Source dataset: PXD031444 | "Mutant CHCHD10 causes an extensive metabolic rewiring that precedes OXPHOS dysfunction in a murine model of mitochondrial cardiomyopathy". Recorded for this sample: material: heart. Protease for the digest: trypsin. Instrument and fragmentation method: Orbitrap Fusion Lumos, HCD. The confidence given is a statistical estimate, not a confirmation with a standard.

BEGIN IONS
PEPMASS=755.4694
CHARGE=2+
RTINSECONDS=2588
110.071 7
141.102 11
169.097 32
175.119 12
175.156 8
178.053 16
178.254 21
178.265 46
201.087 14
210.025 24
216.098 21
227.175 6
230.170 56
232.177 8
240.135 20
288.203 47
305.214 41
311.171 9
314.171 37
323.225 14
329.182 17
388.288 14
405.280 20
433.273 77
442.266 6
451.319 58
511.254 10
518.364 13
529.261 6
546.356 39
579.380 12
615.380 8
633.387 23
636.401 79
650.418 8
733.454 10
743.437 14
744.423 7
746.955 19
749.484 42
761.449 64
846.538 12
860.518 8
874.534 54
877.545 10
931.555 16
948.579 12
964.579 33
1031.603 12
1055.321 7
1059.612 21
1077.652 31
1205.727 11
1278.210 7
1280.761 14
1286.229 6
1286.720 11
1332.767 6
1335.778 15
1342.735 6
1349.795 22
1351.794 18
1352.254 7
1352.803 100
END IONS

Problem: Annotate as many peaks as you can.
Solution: y1 = 451.319; y2 = 579.380; y3 = 636.401; y4 = 749.484; y5 = 877.545; y6 = 964.579; y7 = 1077.652; b1 = 433.273; b2 = 546.356; b3 = 633.387; b4 = 761.449; b5 = 874.534; b6 = 931.555; b7 = 1059.612; y5-NH3 = 860.518; b3-H2O = 615.380; b4-H2O = 743.437; b4-NH3 = 744.423; a1 = 405.280; a2 = 518.364; a4 = 733.454; a5 = 846.538; precursor-NH3++ = 746.955; internal SQ = 216.098; internal LSQ-H2O = 311.171; internal LSQ = 329.182; internal LSQL = 442.266; cleaved tag = 305.214

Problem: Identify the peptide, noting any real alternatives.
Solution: (tmtpro)-QLSQLGQK(tmtpro), almost certain, 99%

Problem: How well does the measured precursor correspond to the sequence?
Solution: The calculated value is m/z 755.4659, and the resulting error is +4.7 ppm.